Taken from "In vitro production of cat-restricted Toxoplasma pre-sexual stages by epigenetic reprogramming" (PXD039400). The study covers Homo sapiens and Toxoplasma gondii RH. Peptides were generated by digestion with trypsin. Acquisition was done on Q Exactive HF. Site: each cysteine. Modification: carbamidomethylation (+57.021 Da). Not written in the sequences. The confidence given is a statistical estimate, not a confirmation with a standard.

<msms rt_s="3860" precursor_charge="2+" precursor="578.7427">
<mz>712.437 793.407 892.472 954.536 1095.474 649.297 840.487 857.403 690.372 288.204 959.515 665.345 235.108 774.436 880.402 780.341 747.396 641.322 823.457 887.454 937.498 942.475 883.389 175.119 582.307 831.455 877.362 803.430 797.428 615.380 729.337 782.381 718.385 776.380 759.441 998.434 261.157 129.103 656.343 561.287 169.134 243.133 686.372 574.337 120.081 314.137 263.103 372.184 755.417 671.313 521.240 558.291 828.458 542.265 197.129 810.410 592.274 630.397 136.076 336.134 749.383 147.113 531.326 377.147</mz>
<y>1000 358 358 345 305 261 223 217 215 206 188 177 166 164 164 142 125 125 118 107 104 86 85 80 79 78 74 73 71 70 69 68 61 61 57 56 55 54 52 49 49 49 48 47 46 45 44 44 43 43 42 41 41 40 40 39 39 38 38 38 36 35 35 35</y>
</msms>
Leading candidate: DFNMGAMENK
Est. probability: 0.90
Elemental formula: C47H73N13O17S2
Calculated monoisotopic mass: 1155.4689 Da
Matched intensity: 14%
Bond coverage: 7 of 9
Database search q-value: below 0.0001
Order not fixed by the main ion series: D1-F2, M7-E8
Fragment ions: 120.081 -> immonium F | 129.103 -> y1-H2O | 147.113 -> y1 | 235.108 -> a2 | 261.157 -> y2 | 263.103 -> b2 | 372.184 -> y3-H2O | 377.147 -> b3 | 521.240 -> y4 | 592.274 -> y5 | 649.297 -> y6 | 780.341 -> y7 | 877.362 -> y8-NH3